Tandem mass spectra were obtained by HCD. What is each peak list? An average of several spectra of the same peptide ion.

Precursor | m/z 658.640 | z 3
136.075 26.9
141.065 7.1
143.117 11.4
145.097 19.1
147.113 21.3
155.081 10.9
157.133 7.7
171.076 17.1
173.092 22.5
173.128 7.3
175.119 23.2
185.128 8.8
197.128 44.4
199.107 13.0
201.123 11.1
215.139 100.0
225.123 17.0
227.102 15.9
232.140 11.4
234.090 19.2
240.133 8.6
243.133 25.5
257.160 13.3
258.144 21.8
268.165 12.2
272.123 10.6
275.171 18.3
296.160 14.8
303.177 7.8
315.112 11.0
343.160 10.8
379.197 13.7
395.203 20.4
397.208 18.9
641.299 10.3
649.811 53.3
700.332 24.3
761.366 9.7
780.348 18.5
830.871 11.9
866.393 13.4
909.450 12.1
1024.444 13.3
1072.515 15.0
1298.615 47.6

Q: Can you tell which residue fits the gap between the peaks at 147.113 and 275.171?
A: With a residue mass of 128.059, glutamine (Q) matches the gap of 128.058.

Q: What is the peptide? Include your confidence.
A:
  ELATC(+57.02)TPEYYRWEQK (prob. 0.99)

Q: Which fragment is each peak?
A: immonium Y (136.075), internal AT-CO (145.097), y1+ (147.113), internal AT-H2O (155.081), internal LA-CO (157.133), internal AT (173.092), internal LA (185.128), internal TP (199.107), a2+ (215.139), b2-H2O+ (225.123), internal PE (227.102), b2+ (243.133), y2-H2O+ (257.160), y2-NH3+ (258.144), y2+ (275.171), b3-H2O+ (296.160), b4-H2O+ (397.208), y9-NH3++ (641.299), y9++ (649.811), y10++ (700.332), y11++ (780.348), y12++ (830.871), y13++ (866.393), y6+ (909.450), y7+ (1072.515), y9+ (1298.615)

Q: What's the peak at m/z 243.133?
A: Identity of m/z 243.133: b2+ - the first 2 residues (EL), charge 1+.

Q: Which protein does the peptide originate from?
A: Leucine--tRNA ligase (leuS, P07813), residues 124 to 138.

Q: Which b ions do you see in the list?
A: b2.

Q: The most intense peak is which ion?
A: Identity of m/z 215.139: a2+ - the first 2 residues (EL), charge 1+, minus CO.